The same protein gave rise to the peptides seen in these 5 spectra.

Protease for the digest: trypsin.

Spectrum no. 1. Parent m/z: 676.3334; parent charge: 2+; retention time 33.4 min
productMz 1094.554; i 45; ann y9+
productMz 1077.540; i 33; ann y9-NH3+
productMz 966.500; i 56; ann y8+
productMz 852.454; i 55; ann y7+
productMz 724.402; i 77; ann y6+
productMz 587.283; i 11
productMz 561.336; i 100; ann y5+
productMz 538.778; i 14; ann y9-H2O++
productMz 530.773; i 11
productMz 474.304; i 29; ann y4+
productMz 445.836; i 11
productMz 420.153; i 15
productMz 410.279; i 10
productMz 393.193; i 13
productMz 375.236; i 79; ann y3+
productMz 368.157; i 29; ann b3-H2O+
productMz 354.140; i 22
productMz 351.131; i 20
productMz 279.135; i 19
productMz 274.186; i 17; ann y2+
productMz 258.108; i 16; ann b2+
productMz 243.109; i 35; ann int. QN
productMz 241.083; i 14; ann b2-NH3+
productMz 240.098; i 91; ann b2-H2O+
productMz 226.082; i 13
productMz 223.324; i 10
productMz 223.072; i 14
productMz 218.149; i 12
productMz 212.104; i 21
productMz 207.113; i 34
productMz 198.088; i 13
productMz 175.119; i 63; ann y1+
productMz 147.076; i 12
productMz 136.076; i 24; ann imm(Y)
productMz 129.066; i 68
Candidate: EQQNQYSVTVR
Estimated confidence: very strong, 99%

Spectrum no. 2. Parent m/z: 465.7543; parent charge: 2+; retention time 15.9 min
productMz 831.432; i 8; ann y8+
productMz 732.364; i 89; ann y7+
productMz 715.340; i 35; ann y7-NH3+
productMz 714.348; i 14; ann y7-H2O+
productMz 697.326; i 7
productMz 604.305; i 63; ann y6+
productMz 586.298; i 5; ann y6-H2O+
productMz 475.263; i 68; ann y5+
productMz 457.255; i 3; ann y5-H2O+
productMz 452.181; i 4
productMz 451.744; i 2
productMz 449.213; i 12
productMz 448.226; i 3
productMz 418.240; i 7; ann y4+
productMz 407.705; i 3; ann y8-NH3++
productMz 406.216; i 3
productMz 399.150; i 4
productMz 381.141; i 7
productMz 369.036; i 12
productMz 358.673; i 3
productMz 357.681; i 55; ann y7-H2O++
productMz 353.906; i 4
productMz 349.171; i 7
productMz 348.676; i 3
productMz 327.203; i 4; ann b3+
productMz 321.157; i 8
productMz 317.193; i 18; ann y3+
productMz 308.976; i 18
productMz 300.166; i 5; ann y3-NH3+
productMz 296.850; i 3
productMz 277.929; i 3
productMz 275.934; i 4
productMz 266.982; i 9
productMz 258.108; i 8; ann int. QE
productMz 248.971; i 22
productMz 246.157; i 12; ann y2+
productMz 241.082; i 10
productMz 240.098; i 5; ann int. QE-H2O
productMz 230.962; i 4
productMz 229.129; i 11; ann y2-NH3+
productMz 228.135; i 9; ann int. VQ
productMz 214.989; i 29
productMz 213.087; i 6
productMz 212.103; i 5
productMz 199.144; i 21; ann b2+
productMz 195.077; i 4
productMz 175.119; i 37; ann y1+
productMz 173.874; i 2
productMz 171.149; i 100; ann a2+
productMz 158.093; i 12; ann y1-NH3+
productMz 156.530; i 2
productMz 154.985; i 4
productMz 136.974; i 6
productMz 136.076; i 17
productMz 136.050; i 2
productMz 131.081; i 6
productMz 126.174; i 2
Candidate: VVQEGTAAR
Estimated confidence: very strong, 99%

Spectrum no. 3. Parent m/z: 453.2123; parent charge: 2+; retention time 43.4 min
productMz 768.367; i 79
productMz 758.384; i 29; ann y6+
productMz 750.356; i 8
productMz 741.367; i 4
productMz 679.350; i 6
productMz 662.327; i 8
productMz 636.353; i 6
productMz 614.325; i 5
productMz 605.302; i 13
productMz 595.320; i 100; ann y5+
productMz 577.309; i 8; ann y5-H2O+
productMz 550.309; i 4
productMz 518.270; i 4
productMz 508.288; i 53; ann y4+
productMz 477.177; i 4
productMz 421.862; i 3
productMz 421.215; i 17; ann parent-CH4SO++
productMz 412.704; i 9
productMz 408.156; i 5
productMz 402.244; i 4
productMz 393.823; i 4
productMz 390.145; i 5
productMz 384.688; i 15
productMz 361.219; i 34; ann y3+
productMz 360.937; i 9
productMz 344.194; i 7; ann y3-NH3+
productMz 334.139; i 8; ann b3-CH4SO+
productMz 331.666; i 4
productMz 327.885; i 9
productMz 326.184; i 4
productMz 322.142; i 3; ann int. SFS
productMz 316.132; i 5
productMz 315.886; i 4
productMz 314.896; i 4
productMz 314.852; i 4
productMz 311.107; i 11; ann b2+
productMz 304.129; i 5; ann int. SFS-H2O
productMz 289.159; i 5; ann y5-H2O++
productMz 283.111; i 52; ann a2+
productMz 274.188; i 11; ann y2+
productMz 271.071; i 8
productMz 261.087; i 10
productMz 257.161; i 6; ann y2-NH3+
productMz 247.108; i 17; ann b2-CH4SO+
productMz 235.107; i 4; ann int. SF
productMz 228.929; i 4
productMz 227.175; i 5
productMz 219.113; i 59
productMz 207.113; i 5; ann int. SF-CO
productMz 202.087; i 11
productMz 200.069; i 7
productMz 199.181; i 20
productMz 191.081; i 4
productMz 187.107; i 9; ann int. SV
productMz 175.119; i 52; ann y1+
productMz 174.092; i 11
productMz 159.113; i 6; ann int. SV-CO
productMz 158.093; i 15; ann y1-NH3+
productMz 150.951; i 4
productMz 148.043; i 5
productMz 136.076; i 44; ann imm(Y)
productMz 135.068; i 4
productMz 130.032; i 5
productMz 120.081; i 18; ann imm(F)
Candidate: M(ox)YSFSVR
Estimated confidence: very strong, 99%

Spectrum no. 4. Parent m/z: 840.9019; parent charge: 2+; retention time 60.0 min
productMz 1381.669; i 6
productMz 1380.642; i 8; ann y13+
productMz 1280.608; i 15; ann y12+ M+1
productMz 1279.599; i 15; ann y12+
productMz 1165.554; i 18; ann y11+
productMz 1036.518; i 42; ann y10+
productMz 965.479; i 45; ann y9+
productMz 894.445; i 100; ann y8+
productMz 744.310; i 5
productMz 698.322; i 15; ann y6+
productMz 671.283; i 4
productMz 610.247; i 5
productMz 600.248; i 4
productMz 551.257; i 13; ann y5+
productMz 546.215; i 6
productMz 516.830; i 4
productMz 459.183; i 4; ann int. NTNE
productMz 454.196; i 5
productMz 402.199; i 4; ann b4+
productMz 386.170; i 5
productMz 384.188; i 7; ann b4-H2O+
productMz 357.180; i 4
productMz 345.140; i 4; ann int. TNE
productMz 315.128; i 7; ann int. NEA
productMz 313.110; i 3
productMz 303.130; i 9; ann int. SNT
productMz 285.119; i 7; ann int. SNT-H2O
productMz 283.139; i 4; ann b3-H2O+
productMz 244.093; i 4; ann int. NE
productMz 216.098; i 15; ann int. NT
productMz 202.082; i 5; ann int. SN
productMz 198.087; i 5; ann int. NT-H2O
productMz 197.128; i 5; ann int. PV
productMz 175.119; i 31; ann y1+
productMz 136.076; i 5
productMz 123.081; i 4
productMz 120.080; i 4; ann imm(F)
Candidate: VSNTNEAAPVFGGFDR
Estimated confidence: very strong, 99%

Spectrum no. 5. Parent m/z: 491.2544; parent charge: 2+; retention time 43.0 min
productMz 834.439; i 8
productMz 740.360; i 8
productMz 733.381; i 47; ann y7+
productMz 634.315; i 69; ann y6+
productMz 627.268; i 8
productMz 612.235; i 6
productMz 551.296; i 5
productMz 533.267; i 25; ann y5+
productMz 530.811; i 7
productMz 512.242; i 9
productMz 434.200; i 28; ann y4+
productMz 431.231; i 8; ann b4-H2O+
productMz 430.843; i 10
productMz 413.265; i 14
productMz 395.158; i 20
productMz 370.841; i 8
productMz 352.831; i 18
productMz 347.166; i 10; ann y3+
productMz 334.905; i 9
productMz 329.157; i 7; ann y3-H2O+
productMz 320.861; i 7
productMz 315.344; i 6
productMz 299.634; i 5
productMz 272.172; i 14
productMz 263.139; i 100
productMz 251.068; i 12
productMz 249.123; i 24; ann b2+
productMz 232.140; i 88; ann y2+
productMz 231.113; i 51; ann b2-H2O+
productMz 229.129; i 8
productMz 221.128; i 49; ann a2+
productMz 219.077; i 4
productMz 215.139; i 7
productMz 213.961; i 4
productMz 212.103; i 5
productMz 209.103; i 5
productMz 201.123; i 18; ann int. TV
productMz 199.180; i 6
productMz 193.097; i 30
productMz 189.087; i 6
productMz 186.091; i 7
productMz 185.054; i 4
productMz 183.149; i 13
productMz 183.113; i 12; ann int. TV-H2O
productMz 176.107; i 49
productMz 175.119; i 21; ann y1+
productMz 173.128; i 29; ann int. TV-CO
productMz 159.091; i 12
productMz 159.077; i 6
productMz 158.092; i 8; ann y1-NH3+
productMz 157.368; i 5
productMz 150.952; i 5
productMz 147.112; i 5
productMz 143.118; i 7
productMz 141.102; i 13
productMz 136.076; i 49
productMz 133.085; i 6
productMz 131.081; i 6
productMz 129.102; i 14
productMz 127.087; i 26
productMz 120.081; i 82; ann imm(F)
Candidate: FTVTVSDGR
Estimated confidence: very strong, 99%

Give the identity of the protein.
Cadherin (PTSG_06458, F2UFV3, Salpingoeca rosetta).